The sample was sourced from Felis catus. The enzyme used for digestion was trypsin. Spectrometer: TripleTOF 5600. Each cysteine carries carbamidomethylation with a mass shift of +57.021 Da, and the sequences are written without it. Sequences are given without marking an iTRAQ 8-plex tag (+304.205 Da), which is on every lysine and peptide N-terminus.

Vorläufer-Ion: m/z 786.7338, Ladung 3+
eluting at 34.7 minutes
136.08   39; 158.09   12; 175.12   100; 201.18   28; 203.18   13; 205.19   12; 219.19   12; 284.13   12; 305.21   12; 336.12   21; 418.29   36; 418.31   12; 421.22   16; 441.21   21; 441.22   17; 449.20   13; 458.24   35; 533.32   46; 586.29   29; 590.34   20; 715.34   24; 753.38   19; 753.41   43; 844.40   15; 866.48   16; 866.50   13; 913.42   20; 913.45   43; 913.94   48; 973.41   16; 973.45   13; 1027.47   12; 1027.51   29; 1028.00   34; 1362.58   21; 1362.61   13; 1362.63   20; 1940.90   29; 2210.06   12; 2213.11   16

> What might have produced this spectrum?
IDGYIISYREEEQPADR
Chance of being right: 99%
Not ruled out: none in contention

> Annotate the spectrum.
136.08 -> immonium Y, 158.09 -> y1-17, 175.12 -> y1, 284.13 -> PAD internal, 305.21 -> intact tag, 336.12 -> DGY internal, 441.21 -> y4-17, 449.20 -> DGYI internal, 458.24 -> y4, 533.32 -> b2, 586.29 -> y5, 590.34 -> b3, 715.34 -> y6, 753.41 -> b4, 866.50 -> b5, 913.45 -> y15^2, 973.41 -> y8, 1362.58 -> y11-17, 1940.90 -> y16

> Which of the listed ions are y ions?
y1, y4, y5, y6, y8, y15 and y16.

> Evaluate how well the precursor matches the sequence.
With a calculated m/z of 786.7341, the error comes to -0.4 ppm.

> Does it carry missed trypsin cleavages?
It contains 1, located after R9.